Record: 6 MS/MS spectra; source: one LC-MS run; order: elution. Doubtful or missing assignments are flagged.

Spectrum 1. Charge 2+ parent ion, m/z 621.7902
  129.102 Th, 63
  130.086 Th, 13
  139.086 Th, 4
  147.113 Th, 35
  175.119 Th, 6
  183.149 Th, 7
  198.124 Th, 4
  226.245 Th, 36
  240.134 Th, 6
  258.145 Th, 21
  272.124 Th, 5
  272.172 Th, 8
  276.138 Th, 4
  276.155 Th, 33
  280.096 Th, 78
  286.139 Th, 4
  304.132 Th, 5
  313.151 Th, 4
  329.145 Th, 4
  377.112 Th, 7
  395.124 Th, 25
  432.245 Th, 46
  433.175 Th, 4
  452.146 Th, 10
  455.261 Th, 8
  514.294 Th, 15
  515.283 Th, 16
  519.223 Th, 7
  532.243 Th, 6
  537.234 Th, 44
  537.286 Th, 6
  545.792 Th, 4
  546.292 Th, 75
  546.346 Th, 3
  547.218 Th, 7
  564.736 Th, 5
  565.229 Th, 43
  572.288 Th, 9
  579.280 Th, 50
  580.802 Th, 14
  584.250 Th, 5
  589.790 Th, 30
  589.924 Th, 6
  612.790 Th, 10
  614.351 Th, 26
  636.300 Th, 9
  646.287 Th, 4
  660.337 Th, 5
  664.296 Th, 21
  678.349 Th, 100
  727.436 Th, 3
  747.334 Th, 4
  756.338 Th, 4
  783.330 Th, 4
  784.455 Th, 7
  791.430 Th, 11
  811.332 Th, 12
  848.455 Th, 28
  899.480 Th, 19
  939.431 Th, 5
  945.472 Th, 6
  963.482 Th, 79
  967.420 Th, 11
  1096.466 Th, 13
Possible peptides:
1. C[+47.9847]KDGIVM[+15.9949]GVEK (probable)
Calculated mass: 1241.5632 Da
Mass error: +2.1 ppm
Peak identities: 129.102 is y1-H2O | 130.086 is y1-NH3 | 147.113 is y1 | 258.145 is y2-H2O | 276.155 is y2 | 280.096 is b2 | 286.139 is int DGI | 304.132 is int VM[+15.9949]G | 377.112 is b3-H2O | 395.124 is b3 | 432.245 is y4 | 433.175 is int M[+15.9949]GVE | 452.146 is b4 | 514.294 is y10-CH4SO++ | 515.283 is y5-CH4SO | 537.234 is a5 | 537.286 is y10-H2O++ | 546.292 is y10++ | 547.218 is b5-H2O | 565.229 is b5 | 579.280 is y5 | 589.790 is precursor-CH4SO++ | 612.790 is precursor-H2O++ | 614.351 is y6-CH4SO | 636.300 is a6 | 646.287 is b6-H2O | 660.337 is y6-H2O | 664.296 is b6 | 678.349 is y6 | 727.436 is y7-CH4SO | 747.334 is b7-CH4SO | 784.455 is y8-CH4SO | 791.430 is y7 | 811.332 is b7 | 848.455 is y8 | 899.480 is y9-CH4SO | 939.431 is a9 | 945.472 is y9-H2O | 963.482 is y9 | 967.420 is b9 | 1096.466 is b10

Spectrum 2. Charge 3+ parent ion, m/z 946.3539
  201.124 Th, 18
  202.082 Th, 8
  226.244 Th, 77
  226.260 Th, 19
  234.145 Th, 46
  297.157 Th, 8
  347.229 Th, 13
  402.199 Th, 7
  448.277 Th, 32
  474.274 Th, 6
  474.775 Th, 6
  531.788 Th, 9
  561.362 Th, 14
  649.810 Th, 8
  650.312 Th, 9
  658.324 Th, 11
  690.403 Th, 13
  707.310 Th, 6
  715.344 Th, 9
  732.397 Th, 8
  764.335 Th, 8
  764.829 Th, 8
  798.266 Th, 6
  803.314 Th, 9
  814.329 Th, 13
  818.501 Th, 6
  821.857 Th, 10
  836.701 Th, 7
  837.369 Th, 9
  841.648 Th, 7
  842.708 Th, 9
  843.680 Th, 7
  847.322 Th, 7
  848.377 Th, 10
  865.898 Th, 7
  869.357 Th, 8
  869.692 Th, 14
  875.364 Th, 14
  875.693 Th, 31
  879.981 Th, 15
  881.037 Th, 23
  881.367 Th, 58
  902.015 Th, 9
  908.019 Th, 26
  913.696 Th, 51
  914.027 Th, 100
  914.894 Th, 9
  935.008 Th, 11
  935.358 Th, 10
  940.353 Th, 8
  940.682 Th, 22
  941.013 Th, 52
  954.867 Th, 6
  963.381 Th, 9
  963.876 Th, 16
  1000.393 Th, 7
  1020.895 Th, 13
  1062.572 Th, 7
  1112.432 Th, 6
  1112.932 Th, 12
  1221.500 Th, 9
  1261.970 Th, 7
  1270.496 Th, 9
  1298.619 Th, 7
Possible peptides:
1. LSNSNS[+79.9663]DNGENNS[+79.9663]S[+79.9663]DDEKEITISK (probable)
Calculated mass: 2836.0362 Da
Mass error: +1.3 ppm
Peak identities: 201.124 is b2 | 234.145 is y2 | 297.157 is b3-H2O | 347.229 is y3 | 402.199 is b4 | 448.277 is y4 | 474.274 is y8++ | 474.775 is y8++ iso1 | 531.788 is y9++ | 561.362 is y5 | 690.403 is y6 | 707.310 is y12-H3PO4++ | 764.335 is y13-H3PO4++ | 798.266 is b7 | 814.329 is b8-H3PO4 | 818.501 is y7 | 913.696 is precursor-H3PO4+++ | 914.027 is precursor-H3PO4+++ iso1 | 940.353 is precursor-H2O+++ | 940.682 is precursor-NH3+++ | 941.013 is precursor-NH3+++ iso1 | 954.867 is y16-NH3++ | 963.381 is y16++ | 963.876 is y16++ iso1 | 1000.393 is b10-H3PO4 | 1062.572 is y9

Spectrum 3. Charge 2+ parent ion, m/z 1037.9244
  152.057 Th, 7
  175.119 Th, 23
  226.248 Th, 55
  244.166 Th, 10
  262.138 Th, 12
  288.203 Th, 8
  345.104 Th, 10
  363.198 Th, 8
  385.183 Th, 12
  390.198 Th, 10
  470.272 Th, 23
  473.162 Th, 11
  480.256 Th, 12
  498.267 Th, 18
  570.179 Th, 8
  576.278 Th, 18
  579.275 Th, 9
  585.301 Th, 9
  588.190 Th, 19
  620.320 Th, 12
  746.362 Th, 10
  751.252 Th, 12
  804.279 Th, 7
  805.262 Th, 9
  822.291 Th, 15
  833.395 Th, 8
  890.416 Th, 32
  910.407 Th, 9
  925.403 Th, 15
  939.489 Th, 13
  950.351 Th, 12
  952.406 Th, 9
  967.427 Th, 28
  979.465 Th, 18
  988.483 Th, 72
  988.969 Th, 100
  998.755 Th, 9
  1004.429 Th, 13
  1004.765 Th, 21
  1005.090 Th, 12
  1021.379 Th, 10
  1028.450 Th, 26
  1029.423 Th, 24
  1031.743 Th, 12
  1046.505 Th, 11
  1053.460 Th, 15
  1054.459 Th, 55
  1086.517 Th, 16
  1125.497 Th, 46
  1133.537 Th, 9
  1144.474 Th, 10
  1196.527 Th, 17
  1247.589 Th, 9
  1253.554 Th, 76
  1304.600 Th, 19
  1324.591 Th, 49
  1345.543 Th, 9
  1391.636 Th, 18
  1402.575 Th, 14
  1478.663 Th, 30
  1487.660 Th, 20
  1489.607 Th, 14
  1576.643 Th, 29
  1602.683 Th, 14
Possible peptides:
1. DN[+0.9840]NQDYAGAASGGGGYWQDK (favoured)
2. DNN[+0.9840]QDYAGAASGGGGYWQDK (outside chance)
Peak identities, taking the likeliest candidate: 262.138 is y2 | 345.104 is b3 | 390.198 is y3 | 473.162 is b4 | 570.179 is b5-H2O | 576.278 is y4 | 588.190 is b5 | 751.252 is b6 | 804.279 is b7-H2O | 805.262 is b7-NH3 | 822.291 is b7 | 910.407 is y8 | 950.351 is b9 | 967.427 is y9 | 1021.379 is b10 | 1054.459 is y10 | 1125.497 is y11 | 1196.527 is y12 | 1253.554 is y13 | 1324.591 is y14 | 1487.660 is y15 | 1602.683 is y16

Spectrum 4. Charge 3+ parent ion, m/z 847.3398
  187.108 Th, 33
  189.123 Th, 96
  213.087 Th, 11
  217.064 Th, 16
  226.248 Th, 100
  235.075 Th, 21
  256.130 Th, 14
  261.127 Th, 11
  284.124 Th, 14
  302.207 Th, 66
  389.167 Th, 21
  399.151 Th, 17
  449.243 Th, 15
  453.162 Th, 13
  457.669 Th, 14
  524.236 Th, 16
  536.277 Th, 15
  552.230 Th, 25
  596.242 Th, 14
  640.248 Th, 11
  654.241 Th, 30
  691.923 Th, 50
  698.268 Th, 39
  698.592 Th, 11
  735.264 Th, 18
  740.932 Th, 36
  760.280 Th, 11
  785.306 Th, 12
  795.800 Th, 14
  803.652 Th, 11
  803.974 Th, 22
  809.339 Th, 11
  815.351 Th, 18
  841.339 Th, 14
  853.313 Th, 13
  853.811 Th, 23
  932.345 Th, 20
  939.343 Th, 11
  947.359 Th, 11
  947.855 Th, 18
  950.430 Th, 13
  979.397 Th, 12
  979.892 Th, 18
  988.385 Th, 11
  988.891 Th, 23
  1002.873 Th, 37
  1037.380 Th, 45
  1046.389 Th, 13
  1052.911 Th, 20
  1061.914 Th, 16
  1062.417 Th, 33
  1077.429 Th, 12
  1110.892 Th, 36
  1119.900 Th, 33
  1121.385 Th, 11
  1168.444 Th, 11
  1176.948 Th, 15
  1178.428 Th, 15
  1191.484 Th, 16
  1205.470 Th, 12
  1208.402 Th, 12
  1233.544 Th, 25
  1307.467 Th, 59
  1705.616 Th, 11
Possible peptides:
1. VSSDY[+79.9663]SSDKEEPDADGGGQSM[+15.9949]LGL (uncertain)
2. VSSDYSS[+79.9663]DKEEPDADGGGQSM[+15.9949]LGL (outside chance)
3. VSSDYS[+79.9663]SDKEEPDADGGGQSM[+15.9949]LGL (outside chance)
Peak identities, taking the likeliest candidate: 187.108 is b2 | 189.123 is y2 | 213.087 is int PD | 217.064 is int SM[+15.9949]-H2O | 235.075 is int SM[+15.9949] | 256.130 is b3-H2O | 261.127 is int M[+15.9949]L | 284.124 is int PDA | 302.207 is y3 | 389.167 is b4 | 399.151 is int PDAD | 449.243 is y4 | 536.277 is y5 | 654.241 is b11++ | 760.280 is b13++ | 785.306 is y22+++ | 795.800 is b14++ | 841.339 is precursor-H2O+++ | 853.313 is b15++ | 853.811 is b15++ iso1 | 950.430 is y10 | 1002.873 is b19++ | 1037.380 is b20-H2O++ | 1046.389 is b20++ | 1110.892 is b21-H2O++ | 1119.900 is b21++ | 1168.444 is y22-H2O++ | 1178.428 is b10 | 1233.544 is y13 | 1307.467 is b11 | 1705.616 is b15

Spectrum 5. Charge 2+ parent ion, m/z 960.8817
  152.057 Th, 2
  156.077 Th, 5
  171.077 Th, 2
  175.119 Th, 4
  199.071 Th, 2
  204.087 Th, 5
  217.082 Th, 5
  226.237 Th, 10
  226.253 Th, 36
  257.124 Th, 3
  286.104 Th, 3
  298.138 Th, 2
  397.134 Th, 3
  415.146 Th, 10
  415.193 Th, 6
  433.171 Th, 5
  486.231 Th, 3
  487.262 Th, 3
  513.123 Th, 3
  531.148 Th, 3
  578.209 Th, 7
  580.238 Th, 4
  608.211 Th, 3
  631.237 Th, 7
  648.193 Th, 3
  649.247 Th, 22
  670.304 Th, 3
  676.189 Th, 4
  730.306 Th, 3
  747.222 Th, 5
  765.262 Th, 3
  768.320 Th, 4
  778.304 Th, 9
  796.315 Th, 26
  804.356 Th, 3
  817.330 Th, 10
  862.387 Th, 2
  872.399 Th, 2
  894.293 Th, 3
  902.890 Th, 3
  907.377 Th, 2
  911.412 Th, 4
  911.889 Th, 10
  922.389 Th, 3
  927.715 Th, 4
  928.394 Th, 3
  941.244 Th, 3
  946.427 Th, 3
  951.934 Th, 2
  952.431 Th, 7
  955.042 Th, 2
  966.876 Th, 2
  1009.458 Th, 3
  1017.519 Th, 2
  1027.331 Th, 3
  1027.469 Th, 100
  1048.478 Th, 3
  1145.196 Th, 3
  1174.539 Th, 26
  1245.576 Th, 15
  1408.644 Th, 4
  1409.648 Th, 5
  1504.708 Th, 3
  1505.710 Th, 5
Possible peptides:
1. SES[+79.9663]EYAFPISDEQTTH (favoured)
2. S[+79.9663]ESEYAFPISDEQTTH (outside chance)
Peak identities, taking the likeliest candidate: 156.077 is y1 | 199.071 is b2-H2O | 217.082 is b2 | 257.124 is y2 | 286.104 is b3-H3PO4 | 415.146 is b4-H3PO4 | 486.231 is y4 | 513.123 is b4 | 531.148 is int S[+79.9663]EYA | 578.209 is b5-H3PO4 | 648.193 is a5 | 649.247 is b6-H3PO4 | 670.304 is int PISDEQ | 676.189 is b5 | 730.306 is y6 | 747.222 is b6 | 796.315 is b7-H3PO4 | 817.330 is y7 | 894.293 is b7 | 911.889 is precursor-H3PO4++ | 1009.458 is y9-H2O | 1027.469 is y9 | 1174.539 is y10 | 1245.576 is y11 | 1408.644 is y12 | 1409.648 is y12 iso1

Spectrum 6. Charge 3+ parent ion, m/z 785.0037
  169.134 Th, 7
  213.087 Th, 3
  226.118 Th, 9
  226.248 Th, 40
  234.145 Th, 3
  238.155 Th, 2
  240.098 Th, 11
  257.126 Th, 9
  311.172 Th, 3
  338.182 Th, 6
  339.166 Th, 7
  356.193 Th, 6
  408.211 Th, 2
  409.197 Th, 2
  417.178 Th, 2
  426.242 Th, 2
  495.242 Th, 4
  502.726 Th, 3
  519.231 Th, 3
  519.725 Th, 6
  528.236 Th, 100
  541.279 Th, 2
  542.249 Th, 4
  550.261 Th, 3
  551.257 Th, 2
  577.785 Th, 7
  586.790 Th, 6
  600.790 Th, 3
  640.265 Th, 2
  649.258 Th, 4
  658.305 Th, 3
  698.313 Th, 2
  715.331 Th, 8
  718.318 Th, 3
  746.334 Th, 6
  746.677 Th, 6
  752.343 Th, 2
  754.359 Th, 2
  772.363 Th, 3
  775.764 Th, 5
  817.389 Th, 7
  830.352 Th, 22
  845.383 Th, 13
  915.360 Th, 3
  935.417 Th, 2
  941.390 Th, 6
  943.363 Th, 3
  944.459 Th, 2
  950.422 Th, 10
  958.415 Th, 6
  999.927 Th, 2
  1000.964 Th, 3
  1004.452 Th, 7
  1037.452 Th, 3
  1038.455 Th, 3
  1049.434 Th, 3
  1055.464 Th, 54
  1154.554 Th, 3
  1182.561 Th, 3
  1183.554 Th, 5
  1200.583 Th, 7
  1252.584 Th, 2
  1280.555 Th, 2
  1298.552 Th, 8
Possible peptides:
1. QQVPDFGYS[+79.9663]PVPQN[+0.9840]GYSSSSK (probable)
Calculated mass: 2351.9947 Da
Mass error: -2.3 ppm
Peak identities: 213.087 is int PD | 226.118 is int PQ | 234.145 is y2 | 240.098 is b2-NH3 | 257.126 is b2 | 338.182 is b3-H2O | 339.166 is b3-NH3 | 356.193 is b3 | 408.211 is y4 | 417.178 is int PDFG | 495.242 is y5 | 519.231 is y10-H2O++ | 519.725 is y10-NH3++ | 528.236 is y10++ | 550.261 is b5-H2O | 658.305 is y6 | 698.313 is b6-NH3 | 715.331 is b6 | 752.343 is precursor-H3PO4+++ | 754.359 is b7-H2O | 772.363 is b7 | 830.352 is y8 | 935.417 is b8 | 941.390 is y9-NH3 | 950.422 is y18-H3PO4++ | 958.415 is y9 | 1004.452 is b9-H3PO4 | 1037.452 is y10-H2O | 1038.455 is y10-H2O iso1 | 1055.464 is y10 | 1200.583 is b11-H3PO4 | 1298.552 is b11

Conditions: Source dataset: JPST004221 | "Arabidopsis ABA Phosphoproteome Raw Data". The specimen is from Arabidopsis thaliana. Recorded for this sample: strain: Col-0; genotype: wild type; material: root; treatment: abscisic acid (ABA); dose: 50 µM; time: 0 min; extract: phosphopeptide enrichment (HAMMOC). Peptides were generated by digestion with trypsin. The spectra come from Q Exactive, and fragmentation was by HCD.